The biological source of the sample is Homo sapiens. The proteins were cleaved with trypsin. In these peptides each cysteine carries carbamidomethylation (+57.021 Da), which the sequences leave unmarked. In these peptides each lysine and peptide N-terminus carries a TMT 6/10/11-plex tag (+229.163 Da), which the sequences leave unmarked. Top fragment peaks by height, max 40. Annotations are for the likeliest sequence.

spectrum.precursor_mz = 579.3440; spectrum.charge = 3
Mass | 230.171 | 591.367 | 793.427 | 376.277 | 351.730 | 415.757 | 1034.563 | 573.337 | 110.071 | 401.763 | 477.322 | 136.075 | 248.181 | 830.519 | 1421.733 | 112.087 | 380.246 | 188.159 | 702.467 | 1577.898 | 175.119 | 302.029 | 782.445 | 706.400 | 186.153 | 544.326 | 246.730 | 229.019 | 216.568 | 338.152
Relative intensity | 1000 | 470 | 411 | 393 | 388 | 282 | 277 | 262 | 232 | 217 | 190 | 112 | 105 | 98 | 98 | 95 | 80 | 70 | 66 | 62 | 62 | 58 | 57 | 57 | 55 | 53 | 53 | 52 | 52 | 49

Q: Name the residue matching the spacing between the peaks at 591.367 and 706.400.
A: Observed 115.033, residue mass 115.027, matched to aspartate (D).

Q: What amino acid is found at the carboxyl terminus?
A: K, lysine.

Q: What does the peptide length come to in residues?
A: It contains 10 residues.

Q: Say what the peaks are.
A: 230.171 [cleaved tag], 351.730 [b2^2+], 376.277 [y1], 380.246 [b3^2+], 415.757 [b4^2+], 477.322 [y2], 573.337 [b7^2+], 591.367 [y3], 702.467 [b2], 706.400 [y4], 793.427 [y5], 830.519 [b4], 1034.563 [y8]

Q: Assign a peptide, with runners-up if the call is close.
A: KDGAISDNTK (confidence 99%)